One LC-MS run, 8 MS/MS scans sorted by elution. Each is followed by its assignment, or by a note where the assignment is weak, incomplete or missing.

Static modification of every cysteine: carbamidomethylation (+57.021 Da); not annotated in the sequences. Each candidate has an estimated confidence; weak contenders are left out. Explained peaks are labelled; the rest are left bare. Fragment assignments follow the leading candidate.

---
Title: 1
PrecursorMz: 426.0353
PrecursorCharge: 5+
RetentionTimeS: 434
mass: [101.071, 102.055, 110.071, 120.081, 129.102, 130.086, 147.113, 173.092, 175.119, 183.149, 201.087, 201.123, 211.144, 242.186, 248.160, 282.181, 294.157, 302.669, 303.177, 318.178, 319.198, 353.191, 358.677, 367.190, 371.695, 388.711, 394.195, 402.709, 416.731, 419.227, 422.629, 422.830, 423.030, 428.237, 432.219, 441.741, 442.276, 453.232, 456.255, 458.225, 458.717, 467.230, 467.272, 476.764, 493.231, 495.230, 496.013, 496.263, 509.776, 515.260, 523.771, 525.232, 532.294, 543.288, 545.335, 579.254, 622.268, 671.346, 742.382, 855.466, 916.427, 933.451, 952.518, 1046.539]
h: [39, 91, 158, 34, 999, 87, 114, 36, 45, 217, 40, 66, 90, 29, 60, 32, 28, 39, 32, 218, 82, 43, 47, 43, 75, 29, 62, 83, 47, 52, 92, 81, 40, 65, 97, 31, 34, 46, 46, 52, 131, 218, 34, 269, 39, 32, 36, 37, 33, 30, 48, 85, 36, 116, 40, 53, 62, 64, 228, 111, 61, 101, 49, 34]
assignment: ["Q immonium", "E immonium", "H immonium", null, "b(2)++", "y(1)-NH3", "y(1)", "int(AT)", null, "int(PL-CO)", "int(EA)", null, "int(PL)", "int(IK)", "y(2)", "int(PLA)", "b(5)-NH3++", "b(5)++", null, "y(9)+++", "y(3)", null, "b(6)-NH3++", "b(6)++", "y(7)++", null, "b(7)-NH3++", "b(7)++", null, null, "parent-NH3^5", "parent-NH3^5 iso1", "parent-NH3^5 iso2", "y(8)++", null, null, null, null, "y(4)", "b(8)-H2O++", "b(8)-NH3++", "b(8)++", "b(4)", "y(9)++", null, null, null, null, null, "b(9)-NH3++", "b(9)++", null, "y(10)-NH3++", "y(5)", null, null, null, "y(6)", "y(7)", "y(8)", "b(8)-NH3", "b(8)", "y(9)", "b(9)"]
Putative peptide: KKGH[+15.9949]HEAEIKPLAQSHATK
Estimated confidence: 35%
Alternative assignments: KKGH[+15.9949]HEAELKPLAQSHATK (35%)
The sequence fits with Ile and with Leu.
Neutral mass: 2125.140 Da

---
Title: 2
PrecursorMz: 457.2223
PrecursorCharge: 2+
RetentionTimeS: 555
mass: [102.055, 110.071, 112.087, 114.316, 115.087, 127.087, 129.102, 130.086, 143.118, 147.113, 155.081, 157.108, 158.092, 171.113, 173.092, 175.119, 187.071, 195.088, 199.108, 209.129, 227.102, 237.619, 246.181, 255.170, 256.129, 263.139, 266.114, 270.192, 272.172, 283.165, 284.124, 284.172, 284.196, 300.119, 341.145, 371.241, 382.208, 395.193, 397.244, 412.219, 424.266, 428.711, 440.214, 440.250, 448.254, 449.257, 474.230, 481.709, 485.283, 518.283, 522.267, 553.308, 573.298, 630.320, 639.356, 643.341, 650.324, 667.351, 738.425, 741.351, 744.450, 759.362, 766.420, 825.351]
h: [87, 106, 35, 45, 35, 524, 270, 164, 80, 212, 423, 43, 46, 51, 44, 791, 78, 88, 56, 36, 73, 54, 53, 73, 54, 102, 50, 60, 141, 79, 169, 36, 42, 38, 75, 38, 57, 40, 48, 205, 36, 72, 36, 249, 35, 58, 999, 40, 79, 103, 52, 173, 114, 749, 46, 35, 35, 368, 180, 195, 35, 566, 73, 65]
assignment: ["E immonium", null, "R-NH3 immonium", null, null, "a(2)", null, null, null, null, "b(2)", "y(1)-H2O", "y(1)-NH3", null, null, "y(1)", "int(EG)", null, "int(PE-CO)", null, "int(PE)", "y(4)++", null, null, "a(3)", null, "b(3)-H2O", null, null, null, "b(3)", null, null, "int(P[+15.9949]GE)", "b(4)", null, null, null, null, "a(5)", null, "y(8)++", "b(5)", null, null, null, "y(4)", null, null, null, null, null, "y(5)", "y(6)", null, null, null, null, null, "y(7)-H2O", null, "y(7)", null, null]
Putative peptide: GPEGVP[+15.9949]GER
Estimated confidence: 70%
Neutral mass: 912.430 Da

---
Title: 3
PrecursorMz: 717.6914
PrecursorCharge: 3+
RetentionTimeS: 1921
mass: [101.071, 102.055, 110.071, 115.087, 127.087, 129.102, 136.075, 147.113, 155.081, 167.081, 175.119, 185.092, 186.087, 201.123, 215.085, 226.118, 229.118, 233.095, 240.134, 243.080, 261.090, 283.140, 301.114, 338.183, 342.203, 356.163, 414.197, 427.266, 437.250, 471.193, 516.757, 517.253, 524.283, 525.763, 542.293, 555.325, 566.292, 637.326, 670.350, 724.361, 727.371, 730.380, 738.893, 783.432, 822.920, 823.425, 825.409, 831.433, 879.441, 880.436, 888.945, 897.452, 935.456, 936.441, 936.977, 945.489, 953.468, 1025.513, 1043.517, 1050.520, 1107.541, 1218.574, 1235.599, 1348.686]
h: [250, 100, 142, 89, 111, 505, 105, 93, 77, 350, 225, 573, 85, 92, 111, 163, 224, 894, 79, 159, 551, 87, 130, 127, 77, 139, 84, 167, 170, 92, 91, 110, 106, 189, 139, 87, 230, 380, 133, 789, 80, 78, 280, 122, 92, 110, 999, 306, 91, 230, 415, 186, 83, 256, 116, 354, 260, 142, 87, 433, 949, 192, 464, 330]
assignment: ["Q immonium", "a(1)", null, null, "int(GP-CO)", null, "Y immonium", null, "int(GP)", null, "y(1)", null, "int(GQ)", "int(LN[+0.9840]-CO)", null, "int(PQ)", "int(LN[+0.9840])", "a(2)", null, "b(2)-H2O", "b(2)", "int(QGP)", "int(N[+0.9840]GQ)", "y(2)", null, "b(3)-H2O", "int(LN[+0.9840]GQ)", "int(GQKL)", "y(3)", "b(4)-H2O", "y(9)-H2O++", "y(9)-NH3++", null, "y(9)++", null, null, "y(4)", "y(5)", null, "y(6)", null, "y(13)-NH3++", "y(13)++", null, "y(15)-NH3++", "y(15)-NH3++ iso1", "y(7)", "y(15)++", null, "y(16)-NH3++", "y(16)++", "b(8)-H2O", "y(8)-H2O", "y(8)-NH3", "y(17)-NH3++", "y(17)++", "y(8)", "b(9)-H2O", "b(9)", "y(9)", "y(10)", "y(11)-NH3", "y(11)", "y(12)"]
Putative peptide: EMLN[+0.9840]GQKLQGPQTSAEVYR via the M+1 peak
Estimated confidence: 90%
From protein: Glycerol-3-phosphate dehydrogenase 1-like protein (GPD1L, Q8N335) | Protein positions: 292-310 | Neutral mass: 2150.052 Da (M+1 peak) | Order not fixed by the main ion series: E1-M2, G5-Q6

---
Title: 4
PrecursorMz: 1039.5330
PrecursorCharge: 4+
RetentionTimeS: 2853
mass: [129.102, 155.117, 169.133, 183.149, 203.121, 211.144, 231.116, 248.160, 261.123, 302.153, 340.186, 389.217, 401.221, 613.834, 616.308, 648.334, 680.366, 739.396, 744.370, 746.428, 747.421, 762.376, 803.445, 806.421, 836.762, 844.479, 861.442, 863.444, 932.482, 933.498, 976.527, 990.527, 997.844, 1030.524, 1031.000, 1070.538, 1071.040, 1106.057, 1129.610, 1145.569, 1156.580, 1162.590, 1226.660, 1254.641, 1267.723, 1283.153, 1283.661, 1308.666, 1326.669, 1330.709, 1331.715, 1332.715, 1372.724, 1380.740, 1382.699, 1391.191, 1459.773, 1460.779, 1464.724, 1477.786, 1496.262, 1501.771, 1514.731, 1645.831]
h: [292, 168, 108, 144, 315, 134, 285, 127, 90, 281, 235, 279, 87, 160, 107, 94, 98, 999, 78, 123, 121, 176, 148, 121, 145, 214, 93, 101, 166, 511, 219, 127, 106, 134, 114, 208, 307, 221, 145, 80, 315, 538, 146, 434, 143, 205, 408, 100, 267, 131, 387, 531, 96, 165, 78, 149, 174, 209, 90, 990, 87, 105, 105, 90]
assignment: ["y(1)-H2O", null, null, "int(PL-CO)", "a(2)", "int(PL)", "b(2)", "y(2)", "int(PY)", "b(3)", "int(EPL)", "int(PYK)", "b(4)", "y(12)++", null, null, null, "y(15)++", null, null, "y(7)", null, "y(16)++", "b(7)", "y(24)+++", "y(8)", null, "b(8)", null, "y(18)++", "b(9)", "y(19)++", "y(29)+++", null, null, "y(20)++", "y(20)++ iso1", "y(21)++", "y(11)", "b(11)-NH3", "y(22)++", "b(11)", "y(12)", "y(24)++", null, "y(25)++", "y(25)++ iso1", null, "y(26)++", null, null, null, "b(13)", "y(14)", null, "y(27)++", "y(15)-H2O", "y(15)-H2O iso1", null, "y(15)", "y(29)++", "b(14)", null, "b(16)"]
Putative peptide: VMAVNKYGIGEPLESGPVTACNPYKPPGPPSTPEVSAITK via the M+2 peak
Estimated confidence: 99%
From protein: Titin (TTN, Q8WZ42) | Protein positions: 25803-25842 | Neutral mass: 4154.103 Da (M+2 peak) | Order not fixed by the main ion series: V1-M2, N5-Y7, G10-E11, P12-L13, P17-V18, P23-Y24, P27-G28, P30-T32, E34-I38, T39-K40

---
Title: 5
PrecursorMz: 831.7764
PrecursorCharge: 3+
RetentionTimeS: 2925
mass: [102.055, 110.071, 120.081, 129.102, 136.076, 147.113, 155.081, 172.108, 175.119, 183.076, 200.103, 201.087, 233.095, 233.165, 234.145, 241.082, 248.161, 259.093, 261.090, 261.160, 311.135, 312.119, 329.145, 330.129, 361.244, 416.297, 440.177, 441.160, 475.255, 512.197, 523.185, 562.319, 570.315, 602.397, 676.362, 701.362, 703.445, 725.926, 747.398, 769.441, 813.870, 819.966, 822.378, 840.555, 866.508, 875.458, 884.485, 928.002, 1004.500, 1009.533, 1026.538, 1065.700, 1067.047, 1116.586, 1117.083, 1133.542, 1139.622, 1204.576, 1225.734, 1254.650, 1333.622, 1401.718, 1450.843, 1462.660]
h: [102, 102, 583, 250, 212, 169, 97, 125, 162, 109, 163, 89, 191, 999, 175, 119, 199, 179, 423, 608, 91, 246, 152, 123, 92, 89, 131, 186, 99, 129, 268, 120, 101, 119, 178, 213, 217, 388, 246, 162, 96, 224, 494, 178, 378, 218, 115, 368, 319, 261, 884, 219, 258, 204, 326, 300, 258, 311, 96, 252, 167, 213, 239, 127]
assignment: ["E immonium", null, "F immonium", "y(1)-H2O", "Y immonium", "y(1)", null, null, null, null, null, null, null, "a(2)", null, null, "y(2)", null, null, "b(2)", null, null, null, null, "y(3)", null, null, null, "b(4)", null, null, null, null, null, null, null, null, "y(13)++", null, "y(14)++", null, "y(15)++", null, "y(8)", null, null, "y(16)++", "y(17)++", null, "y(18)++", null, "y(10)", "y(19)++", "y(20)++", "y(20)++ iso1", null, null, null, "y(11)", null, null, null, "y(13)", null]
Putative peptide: FIVDYSETSPQCPKPGVILLTK via the M+1 peak
Estimated confidence: 90%
Neutral mass: 2492.307 Da (M+1 peak) | Order not fixed by the main ion series: F1-I2, P10-Q11, P13-K14, P15-L19

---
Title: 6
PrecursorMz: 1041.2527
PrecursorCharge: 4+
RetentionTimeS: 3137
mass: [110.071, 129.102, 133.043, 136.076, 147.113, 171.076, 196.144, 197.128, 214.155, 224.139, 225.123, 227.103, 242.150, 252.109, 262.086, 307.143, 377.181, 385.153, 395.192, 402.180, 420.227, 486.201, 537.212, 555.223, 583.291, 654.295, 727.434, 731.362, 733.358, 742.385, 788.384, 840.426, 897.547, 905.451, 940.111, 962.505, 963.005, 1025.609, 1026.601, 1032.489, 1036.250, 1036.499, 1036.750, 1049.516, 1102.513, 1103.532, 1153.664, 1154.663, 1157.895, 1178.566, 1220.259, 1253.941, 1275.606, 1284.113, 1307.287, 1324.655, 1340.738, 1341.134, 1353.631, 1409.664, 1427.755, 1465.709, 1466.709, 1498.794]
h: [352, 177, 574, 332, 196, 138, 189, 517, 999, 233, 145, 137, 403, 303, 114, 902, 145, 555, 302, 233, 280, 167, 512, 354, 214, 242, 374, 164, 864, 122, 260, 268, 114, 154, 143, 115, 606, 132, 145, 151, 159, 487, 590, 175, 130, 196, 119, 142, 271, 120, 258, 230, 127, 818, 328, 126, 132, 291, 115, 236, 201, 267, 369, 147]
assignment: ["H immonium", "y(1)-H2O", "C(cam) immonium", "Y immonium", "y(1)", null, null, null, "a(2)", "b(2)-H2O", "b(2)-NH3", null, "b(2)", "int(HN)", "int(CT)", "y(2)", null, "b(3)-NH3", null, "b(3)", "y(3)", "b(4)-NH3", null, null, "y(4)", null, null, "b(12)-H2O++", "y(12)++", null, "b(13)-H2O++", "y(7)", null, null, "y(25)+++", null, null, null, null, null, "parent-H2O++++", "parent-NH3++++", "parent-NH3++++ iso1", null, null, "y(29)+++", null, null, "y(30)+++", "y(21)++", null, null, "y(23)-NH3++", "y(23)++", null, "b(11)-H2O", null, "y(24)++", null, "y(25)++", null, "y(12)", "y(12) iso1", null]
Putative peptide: QLCTSVYYTIIHNPNGSGTFIVNDPQREDSGLYICK via the M+2 peak
Estimated confidence: 90%
From protein: Titin (TTN, Q8WZ42) | Protein positions: 3660-3695 | Neutral mass: 4160.982 Da (M+2 peak) | Order not fixed by the main ion series: Q1-L2, T4-V6, Y8-I11, P14-N15, G16-D24, P25-D29, S30-L32

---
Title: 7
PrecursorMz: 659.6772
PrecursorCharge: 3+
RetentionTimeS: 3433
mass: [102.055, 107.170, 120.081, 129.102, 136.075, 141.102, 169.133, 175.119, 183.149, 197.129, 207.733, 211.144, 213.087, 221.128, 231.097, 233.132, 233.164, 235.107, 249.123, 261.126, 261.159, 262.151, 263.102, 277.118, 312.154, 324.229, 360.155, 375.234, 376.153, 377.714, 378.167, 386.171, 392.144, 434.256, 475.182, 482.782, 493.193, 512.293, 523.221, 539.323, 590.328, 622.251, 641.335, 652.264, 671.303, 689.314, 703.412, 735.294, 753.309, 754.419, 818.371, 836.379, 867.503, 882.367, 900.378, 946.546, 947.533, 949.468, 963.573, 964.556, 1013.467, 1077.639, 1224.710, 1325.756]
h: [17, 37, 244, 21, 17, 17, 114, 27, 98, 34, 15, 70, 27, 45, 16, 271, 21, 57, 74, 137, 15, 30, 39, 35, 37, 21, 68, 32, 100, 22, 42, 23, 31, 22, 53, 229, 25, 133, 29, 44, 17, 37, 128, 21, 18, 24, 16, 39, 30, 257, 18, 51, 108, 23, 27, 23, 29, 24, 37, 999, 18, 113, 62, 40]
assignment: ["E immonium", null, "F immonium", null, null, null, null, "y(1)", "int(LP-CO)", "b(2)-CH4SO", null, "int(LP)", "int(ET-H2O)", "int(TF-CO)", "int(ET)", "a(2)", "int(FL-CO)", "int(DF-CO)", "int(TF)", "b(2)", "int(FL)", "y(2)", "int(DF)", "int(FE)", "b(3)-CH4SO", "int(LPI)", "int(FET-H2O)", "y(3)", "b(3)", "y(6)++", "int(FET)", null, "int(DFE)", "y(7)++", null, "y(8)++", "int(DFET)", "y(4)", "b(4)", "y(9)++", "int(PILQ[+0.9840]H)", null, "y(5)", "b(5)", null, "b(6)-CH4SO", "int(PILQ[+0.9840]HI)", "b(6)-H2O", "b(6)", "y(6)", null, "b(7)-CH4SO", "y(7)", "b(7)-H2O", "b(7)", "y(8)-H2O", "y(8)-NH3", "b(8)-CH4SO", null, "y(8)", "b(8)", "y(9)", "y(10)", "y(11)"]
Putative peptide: M[+15.9949]LDFETFLPILQ[+0.9840]HISR
Estimated confidence: 99%
From protein: Myosin light chain 4 (MYL4, P12829) | Protein positions: 110-125 | Neutral mass: 1976.010 Da | Order not fixed by the main ion series: M1-L2

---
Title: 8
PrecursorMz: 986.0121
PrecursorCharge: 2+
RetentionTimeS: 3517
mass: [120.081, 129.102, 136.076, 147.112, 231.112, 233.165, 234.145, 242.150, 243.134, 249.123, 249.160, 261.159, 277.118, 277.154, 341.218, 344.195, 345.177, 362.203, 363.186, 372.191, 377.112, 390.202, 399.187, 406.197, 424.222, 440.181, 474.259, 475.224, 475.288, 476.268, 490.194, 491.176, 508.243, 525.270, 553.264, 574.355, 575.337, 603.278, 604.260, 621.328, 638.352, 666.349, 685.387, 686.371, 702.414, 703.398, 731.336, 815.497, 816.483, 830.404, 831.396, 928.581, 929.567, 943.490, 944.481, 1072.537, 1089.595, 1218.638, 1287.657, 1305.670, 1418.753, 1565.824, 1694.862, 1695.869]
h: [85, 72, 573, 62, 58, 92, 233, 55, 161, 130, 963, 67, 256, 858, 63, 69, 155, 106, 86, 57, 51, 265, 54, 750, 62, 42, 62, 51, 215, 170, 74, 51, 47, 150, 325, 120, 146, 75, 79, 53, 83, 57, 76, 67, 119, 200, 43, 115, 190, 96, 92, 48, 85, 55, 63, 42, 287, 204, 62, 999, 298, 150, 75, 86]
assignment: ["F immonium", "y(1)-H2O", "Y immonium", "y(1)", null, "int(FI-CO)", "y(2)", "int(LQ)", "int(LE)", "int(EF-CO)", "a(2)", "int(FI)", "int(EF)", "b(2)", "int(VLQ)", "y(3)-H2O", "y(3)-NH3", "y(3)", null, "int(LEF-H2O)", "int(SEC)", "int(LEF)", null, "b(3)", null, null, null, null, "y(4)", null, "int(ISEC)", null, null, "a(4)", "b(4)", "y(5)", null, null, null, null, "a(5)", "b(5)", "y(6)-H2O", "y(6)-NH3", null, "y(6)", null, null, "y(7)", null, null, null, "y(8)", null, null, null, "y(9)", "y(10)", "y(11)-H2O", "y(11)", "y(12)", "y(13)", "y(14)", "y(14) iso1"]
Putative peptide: YLEFISECIIQ[+0.9840]VLQSK
Estimated confidence: 65%
Alternative assignments: YLEFISECIIQVLQ[+0.9840]SK (25%)
Positional isomers that this scan does not fully resolve.
From protein: Myoglobin (MB, P02144) | Protein positions: 104-119 | Neutral mass: 1970.010 Da

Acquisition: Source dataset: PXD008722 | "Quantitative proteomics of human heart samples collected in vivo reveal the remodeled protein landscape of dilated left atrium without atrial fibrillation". Organism: Homo sapiens. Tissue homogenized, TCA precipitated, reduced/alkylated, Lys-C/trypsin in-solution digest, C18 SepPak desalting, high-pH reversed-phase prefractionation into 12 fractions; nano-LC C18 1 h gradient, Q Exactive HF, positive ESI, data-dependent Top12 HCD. Experimental condition: material: right atrium biopsy; clinical group: mitral valve regurgitation; fraction: 5. The protein sample was treated with trypsin for digestion. Fragmentation technique: HCD.